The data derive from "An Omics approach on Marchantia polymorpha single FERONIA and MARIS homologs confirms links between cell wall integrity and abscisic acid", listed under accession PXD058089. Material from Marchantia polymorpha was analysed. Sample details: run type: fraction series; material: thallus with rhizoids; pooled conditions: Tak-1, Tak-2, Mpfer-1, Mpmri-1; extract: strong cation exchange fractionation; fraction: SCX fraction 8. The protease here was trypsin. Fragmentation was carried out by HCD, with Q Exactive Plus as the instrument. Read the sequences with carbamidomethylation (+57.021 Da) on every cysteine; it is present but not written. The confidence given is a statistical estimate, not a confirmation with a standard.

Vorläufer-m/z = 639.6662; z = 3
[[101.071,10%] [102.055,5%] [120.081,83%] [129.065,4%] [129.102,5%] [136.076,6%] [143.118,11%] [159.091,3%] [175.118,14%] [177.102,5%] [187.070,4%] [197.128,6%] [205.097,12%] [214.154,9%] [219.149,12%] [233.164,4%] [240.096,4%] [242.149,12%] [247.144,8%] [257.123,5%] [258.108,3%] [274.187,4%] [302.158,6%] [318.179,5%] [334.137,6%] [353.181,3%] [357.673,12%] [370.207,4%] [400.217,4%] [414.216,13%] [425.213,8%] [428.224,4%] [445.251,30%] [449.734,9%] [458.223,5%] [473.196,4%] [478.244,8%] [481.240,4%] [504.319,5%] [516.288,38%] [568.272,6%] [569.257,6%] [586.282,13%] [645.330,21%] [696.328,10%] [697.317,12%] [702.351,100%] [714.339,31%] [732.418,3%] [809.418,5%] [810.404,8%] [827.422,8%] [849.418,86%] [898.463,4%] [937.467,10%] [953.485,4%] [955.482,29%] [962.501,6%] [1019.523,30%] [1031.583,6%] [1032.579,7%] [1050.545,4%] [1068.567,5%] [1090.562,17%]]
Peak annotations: a1 (101.071), immonium E (102.055), immonium F (120.081), int AG (129.065), y1 (175.118), int FG-CO (177.102), int GE (187.070), int FG (205.097), a2 (214.154), int EQ-H2O (240.096), b2 (242.149), int QQ (257.123), int EQ (258.108), y2 (274.187), int GIF (318.179), int FGE (334.137), int QQI (370.207), y8++ (425.213), y4-NH3 (428.224), y4 (445.251), b4 (458.223), int SEQQ (473.196), y5 (516.288), b5-H2O (568.272), b5-NH3 (569.257), b5 (586.282), y6 (645.330), b6-H2O (696.328), b6-NH3 (697.317), y7 (702.351), b6 (714.339), b7-H2O (809.418), b7-NH3 (810.404), b7 (827.422), y8 (849.418), b8 (898.463), b9-H2O (937.467), b9 (955.482), y9 (962.501), y10 (1019.523), b10 (1068.567), y11 (1090.562)
Plausible peptides:
1. QLSEQQIAGIFGEAGNVR: 0.99
PTMs: none
Elemental formula: C82H133N25O28
Error: +0.8 ppm
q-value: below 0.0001
Source protein: RRM domain-containing protein (AXG93_961s1360, A0A176VRX0)
Residues: 34-51
Species: Marchantia polymorpha
Precursor neutral mass: 1915.977 Da
Residues the ladder does not order: Q1-L2, S3-E4, G15-N16